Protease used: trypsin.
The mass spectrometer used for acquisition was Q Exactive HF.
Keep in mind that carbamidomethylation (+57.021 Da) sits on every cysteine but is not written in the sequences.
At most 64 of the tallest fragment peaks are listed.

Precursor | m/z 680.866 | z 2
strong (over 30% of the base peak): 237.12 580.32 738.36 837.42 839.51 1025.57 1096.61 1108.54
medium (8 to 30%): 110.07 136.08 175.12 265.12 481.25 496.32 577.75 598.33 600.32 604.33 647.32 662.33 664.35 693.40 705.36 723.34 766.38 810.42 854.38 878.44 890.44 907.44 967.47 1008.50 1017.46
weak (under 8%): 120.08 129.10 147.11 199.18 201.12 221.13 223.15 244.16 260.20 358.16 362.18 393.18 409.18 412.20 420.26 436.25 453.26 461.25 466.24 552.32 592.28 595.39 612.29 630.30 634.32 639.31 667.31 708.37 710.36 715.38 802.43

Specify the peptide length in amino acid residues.
The peptide has 12 residues.

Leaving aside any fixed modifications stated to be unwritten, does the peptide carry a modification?
None to report.

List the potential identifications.
TYAGEPFVHVLK
Chance of being right: 0.99

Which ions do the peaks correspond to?
  110.07 Imm-H
  120.08 Imm-F
  129.10 y1-H2O
  136.08 Imm-Y
  147.11 y1
  237.12 a2
  260.20 y2
  265.12 b2
  393.18 b4
  420.26 y7 2+
  481.25 internal PFVH
  496.32 y4
  580.32 internal PFVHV
  595.39 y5
  839.51 y7
  1025.57 y9
  1096.61 y10

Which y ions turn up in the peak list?
y1, y2, y4, y5, y7, y9 and y10.

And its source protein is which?
Probable N-acetyl-gamma-glutamyl-phosphate reductase, chloroplastic (PPAR00522_LOCUS6612, A0A7S0URU5, Polytomella parva), residues 297 to 308.